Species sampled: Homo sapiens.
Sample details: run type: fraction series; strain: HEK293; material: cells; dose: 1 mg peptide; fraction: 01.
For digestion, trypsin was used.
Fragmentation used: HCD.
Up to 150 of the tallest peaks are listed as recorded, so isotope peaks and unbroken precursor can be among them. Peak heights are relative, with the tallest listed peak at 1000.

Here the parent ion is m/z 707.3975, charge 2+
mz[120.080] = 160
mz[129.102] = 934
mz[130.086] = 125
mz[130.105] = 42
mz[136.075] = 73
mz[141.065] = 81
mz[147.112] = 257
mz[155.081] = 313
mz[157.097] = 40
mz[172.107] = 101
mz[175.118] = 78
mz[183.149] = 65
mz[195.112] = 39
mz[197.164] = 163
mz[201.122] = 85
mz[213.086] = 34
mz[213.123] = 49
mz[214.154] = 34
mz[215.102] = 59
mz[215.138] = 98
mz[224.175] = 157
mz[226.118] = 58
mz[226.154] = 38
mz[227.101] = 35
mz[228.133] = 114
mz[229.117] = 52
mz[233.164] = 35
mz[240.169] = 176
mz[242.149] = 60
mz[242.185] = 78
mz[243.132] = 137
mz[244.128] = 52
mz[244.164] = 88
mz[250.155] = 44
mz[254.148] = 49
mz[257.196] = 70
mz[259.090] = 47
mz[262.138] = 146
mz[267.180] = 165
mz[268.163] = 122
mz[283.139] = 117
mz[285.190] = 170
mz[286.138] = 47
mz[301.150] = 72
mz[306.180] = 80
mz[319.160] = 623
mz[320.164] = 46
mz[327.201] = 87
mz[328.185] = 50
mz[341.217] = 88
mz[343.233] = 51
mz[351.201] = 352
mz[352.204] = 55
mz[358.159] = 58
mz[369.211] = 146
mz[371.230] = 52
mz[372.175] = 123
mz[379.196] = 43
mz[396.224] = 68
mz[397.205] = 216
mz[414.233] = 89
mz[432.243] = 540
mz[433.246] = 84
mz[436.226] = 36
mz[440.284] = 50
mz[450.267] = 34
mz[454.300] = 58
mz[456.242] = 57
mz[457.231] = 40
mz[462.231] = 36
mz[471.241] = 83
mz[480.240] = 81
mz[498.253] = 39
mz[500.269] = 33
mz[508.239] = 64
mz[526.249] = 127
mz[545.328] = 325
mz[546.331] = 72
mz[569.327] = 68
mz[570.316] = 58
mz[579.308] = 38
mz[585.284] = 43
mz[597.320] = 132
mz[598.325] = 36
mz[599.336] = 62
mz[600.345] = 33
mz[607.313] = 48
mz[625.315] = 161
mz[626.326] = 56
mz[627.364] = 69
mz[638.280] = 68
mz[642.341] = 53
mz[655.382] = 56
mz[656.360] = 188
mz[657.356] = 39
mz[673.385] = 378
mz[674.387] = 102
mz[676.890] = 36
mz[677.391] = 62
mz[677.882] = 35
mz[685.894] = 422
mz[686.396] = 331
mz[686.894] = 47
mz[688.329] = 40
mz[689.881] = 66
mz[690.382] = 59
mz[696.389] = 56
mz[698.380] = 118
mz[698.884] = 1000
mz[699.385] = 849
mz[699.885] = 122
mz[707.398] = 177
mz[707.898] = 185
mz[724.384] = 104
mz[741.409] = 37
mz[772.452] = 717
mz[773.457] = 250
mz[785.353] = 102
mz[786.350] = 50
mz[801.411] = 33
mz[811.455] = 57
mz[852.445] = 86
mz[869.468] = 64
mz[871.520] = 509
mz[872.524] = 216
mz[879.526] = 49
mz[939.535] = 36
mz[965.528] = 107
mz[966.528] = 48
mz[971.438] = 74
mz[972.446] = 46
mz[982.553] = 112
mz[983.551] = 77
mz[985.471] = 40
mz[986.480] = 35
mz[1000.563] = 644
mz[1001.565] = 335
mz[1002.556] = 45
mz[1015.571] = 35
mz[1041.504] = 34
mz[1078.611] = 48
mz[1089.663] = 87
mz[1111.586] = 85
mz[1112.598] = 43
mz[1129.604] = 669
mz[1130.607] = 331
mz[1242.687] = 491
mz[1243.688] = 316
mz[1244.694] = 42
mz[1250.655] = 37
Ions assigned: 147.112 [y1] | 262.138 [y2] | 319.160 [y3] | 432.243 [y4] | 545.328 [y5] | 673.385 [y6] | 772.452 [y7] | 871.520 [y8] | 1000.563 [y9] | 1129.604 [y10] | 1242.687 [y11] | 172.107 [b1] | 285.190 [b2] | 414.233 [b3] | 642.341 [b5] | 741.409 [b6] | 869.468 [b7] | 982.553 [b8] | 129.102 [y1-18] | 130.086 [y1-17] | 244.128 [y2-18] | 301.150 [y3-18] | 656.360 [y6-17] | 1111.586 [y10-18] | 267.180 [b2-18] | 268.163 [b2-17] | 396.224 [b3-18] | 397.205 [b3-17] | 526.249 [b4-17] | 625.315 [b5-17] | 724.384 [b6-17] | 852.445 [b7-17] | 965.528 [b8-17] | 1078.611 [b9-17] | 1250.655 [b11-17] | 257.196 [a2] | 698.884 [prec-17^2] | 707.398 [prec^2] | 201.122 [int(EV-28)] | 214.154 [int(QI-28)] | 215.138 [int(LE-28)] | 228.133 [int(VQ)] | 229.117 [int(EV)] | 242.149 [int(QI)] | 243.132 [int(LE)] | 259.090 [int(EE)] | 286.138 [int(LGD)] | 327.201 [int(VVQ)] | 328.185 [int(EVV)] | 341.217 [int(VQI)] | 358.159 [int(EEV)] | 372.175 [int(LEE)] | 440.284 [int(VVQI)] | 454.300 [int(VQIL)] | 456.242 [int(EVVQ)] | 471.241 [int(LEEV)] | 130.105 [y1-18 isotope] | 320.164 [y3 isotope] | 433.246 [y4 isotope] | 546.331 [y5 isotope] | 674.387 [y6 isotope] | 699.385 [prec-17^2 isotope] | 699.885 [prec-17^2 2nd isotope] | 707.898 [prec^2 isotope] | 773.457 [y7 isotope] | 872.524 [y8 isotope] | 966.528 [b8-17 isotope] | 983.551 [b8 isotope] | 1001.565 [y9 isotope] | 1112.598 [y10-18 isotope] | 1130.607 [y10 isotope] | 1243.688 [y11 isotope] | 1244.694 [y11 2nd isotope]
ID: [Carbamyl]-KLEEVVQILGDK
How sure: 99%
Chemical formula: C62H108N16O21
Calculated monoisotopic mass: 1412.7875 Da
Backbone bonds with an ion: 11 of 11
Source protein: Inosine triphosphate pyrophosphatase (ITPA, Q9BY32)
Precursor neutral mass: 1412.780 Da